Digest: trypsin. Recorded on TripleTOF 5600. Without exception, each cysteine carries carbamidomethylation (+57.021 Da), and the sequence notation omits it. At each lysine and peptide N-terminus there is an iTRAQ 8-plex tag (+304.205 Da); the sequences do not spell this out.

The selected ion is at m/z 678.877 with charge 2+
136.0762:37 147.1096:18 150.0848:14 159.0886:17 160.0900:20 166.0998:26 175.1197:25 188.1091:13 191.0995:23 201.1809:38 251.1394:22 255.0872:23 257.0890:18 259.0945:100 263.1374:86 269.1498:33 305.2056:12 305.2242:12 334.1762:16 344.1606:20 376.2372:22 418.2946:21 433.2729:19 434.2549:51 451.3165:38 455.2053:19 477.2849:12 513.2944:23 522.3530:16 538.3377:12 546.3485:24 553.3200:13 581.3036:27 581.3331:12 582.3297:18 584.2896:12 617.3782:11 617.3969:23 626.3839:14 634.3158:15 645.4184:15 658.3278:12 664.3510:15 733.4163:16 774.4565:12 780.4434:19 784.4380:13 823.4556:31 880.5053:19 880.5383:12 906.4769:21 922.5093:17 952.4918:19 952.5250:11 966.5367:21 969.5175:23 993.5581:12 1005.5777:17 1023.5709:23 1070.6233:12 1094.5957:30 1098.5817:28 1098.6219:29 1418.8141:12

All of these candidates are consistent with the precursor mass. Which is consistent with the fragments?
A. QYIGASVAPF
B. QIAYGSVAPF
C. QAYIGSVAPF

(B)

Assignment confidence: secure
Interpreted peaks: imm(Y) 136.0762 | y2 263.1374 | y3 334.1762 | b1 433.2729 | b2 546.3485 | b3 617.3969 | b4 780.4434 | y9-H2O 906.4769 | b7-H2O 1005.5777 | b7 1023.5709 | b8 1094.5957